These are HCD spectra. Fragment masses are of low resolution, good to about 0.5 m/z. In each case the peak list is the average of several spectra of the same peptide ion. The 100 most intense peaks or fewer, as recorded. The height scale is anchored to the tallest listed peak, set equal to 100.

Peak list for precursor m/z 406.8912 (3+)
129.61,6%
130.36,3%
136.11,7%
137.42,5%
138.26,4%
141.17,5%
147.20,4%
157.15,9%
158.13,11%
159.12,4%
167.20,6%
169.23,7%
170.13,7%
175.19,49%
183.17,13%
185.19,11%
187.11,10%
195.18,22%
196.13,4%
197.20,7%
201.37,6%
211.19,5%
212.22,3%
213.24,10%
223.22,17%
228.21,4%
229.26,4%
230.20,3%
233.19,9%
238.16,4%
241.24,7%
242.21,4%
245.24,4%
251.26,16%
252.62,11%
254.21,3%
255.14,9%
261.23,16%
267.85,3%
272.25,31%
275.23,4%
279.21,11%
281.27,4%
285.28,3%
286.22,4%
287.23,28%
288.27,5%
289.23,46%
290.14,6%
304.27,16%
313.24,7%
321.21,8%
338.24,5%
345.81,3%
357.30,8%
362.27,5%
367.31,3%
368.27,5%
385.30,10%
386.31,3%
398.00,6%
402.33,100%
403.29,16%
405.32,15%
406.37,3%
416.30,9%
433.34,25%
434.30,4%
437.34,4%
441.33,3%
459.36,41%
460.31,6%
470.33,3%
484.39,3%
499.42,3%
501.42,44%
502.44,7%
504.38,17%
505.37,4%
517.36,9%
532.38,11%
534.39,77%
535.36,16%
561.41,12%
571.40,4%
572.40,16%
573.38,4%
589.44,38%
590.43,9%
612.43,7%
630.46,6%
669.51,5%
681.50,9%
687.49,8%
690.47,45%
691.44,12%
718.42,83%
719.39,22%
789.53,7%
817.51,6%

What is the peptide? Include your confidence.
FREVGEVINR
Confidence in the match: 0.99

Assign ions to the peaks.
y1-H2O = 157.15, y1-NH3 = 158.13, y1 = 175.19, y4++ = 251.26, y2-NH3 = 272.25, b2-NH3 = 287.23, y2 = 289.23, b2 = 304.27, y3 = 402.33, y3 isotope = 403.29, b3-NH3 = 416.30, b3 = 433.34, b3 isotope = 434.30, y4-NH3 = 484.39, y4 = 501.42, y4 isotope = 502.44, a4 = 504.38, b4 = 532.38, b5 = 589.44, b5 isotope = 590.43, y5 = 630.46, y6 = 687.49, b6 = 718.42, b6 isotope = 719.39, b7 = 817.51

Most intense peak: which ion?
For m/z 402.33, the assignment is y3: the last 3 residues (INR), charge 1+.

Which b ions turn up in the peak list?
b2, b3, b4, b5, b6 and b7.

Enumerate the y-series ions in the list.
y1, y2, y3, y4, y5 and y6.

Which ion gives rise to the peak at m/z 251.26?
Peak m/z 251.26 -> y4++: the last 4 residues (VINR), charge 2+.